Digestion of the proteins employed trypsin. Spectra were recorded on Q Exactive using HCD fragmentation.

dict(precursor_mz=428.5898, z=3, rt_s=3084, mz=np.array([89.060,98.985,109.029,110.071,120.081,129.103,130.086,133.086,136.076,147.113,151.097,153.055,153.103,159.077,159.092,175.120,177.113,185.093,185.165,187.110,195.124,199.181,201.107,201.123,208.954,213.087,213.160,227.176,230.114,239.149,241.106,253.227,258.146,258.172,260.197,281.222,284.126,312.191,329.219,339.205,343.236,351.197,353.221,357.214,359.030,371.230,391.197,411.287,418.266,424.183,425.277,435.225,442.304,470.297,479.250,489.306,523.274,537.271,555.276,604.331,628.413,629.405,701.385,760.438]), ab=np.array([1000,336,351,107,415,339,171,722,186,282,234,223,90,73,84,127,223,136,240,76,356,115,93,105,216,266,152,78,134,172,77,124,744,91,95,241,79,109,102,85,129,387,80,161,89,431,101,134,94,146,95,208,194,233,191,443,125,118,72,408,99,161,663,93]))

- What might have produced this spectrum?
  LVSGLIPDAGTLK, 0.99

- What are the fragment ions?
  {"y1-H2O": 129.10, "y1-NH3": 130.09, "y1": 147.11, "a2": 185.17, "y4-NH3(2+)": 201.12, "b2": 213.16, "int AGT": 230.11, "int SGL": 258.15, "y2": 260.20, "int PDA": 284.13, "a4": 329.22, "b4-H2O": 339.21, "y3-H2O": 343.24, "y7(2+)": 351.20, "b4": 357.21, "int SGLI": 371.23, "y4": 418.27, "a5": 442.30, "b5": 470.30, "y5": 489.31, "int PDAGTL": 555.28, "y6": 604.33, "y7": 701.39}

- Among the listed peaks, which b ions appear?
  b2, b4 and b5.

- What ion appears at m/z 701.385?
  The signal at m/z 701.385 is annotated y7: the last 7 residues (PDAGTLK), charge 1+.

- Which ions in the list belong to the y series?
  y1, y2, y4, y5, y6 and y7.